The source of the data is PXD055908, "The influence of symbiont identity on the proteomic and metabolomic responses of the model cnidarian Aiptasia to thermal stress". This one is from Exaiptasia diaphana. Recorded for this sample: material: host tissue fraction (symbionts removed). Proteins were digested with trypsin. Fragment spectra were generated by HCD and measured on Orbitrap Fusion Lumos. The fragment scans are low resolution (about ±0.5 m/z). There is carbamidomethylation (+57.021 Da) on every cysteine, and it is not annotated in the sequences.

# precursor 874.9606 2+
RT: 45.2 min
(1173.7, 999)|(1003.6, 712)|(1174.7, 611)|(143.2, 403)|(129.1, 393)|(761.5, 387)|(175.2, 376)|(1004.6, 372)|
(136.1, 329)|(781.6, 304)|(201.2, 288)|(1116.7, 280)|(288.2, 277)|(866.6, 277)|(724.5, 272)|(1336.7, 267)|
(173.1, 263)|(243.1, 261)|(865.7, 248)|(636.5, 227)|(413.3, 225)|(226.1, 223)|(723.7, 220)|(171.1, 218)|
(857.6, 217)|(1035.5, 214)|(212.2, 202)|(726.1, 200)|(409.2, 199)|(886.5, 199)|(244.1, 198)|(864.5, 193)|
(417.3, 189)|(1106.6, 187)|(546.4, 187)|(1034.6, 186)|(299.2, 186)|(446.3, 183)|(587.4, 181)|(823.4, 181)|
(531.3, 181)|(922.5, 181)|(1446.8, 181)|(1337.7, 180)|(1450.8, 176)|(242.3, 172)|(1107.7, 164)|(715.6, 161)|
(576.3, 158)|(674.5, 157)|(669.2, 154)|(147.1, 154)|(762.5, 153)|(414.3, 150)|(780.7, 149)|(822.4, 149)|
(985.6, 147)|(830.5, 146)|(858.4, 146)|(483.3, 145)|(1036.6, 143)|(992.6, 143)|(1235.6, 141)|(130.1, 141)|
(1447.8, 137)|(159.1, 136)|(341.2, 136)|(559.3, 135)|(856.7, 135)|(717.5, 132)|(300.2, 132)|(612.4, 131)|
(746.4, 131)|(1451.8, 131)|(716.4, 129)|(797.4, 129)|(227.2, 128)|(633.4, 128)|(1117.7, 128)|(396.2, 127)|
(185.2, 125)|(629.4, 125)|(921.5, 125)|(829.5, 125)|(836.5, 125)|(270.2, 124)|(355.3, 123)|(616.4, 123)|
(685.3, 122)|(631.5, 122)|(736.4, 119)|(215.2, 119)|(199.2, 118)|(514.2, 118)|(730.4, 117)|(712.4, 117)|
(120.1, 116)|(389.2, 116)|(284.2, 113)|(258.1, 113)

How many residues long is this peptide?
15 residues in total.

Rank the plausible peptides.
GLQNYGIELSKEEIR
Assignment confidence: confident
Other candidates: n/a

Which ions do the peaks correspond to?
mz,ion
136.1,immonium Y
143.2,a2
171.1,b2
175.2,y1
288.2,y2
299.2,b3
396.2,b4-NH3
413.3,b4
417.3,y3
546.4,y4
559.3,b5-NH3
576.3,b5
587.4,y10^2+
616.4,b6-NH3
633.4,b6
674.5,y5
726.1,y12^2+
746.4,b7
761.5,y6
762.5,y6 iso1
985.6,y8-H2O
1003.6,y8
1004.6,y8 iso1
1116.7,y9
1117.7,y9 iso1
1173.7,y10
1174.7,y10 iso1
1336.7,y11
1337.7,y11 iso1
1450.8,y12
1451.8,y12 iso1

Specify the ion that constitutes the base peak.
m/z 1173.7 = y10; the last 10 residues (GIELSKEEIR), charge 1+.